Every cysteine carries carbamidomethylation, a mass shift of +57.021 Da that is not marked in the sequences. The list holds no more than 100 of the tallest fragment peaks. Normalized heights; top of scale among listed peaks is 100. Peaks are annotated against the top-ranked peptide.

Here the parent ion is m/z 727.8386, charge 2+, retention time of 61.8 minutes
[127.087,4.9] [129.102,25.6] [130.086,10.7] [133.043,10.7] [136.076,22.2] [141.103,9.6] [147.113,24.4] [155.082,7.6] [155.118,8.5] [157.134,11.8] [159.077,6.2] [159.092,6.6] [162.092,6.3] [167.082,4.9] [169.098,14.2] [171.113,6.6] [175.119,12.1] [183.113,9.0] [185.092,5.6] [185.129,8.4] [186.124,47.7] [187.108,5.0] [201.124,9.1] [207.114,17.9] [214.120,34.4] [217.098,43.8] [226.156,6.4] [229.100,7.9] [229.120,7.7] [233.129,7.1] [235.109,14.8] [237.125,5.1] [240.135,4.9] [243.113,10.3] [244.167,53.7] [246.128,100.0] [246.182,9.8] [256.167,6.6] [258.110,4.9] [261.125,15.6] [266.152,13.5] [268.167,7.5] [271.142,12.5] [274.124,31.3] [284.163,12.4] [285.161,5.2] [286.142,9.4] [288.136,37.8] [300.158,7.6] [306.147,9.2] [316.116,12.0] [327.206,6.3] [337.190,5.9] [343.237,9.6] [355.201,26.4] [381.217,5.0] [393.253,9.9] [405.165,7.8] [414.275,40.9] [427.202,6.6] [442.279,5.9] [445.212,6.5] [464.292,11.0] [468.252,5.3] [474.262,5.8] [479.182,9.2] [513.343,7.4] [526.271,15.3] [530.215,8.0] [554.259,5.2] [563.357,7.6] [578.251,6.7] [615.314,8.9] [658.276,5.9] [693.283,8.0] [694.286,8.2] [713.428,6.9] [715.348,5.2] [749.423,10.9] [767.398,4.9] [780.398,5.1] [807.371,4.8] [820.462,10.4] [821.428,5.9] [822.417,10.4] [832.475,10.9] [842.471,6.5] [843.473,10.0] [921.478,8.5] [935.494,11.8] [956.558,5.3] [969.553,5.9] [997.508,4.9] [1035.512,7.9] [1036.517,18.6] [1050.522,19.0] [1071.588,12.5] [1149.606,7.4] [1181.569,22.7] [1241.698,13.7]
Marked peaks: 147.113 [y1+ +K]; 246.182 [y2+ +V]; 393.253 [y3+ +F]; 464.292 [y4+ +A]; 563.357 [y5+ +V]; 749.423 [y7+ +GE]; 820.462 [y8+ +A]; 935.494 [y9+ +D]; 468.252 [y9++]; 1050.522 [y10+ +D]; 1181.569 [y11+ +M]; 274.124 [b2+ +CL]; 405.165 [b3+ +M]; 129.102 [y1-H2O+]; 130.086 [y1-NH3+]; 133.043 [a1+]; 246.128 [a2+]; 258.110 [internal AGE]; 286.142 [internal GEV]; 300.158 [internal EVA]
Putative IDs:
1. CLMDDAGEVAFVK (very high)
Molecular formula: C62H99N15O21S2; Precursor mass error: +3.1 ppm; Explained intensity: 28%; Backbone bonds with an ion: 10 of 12; From protein: Serotransferrin (LOC113916747, A0A6J2CBT6); Protein positions: 218-230; Measured neutral mass: 1453.663 Da; Order not fixed by the main ion series: C1-L2, G7-E8
Probable co-eluting peptide: NVGLDIEAEVPAVK (2+, m/z 727.40): 214.120 [b2+]; 271.142 [b3+]; 414.275 [y4+]; 513.343 [y5+]; 713.428 [y7+]; 842.471 [y8+]

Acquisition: The sample material stems from Zalophus californianus. Conditions of this sample: material: cerebrospinal fluid; setting: stranded animals in rehabilitation, collected post-mortem. Cleavage enzyme: trypsin. What were the spectra measured on? Orbitrap Fusion Lumos.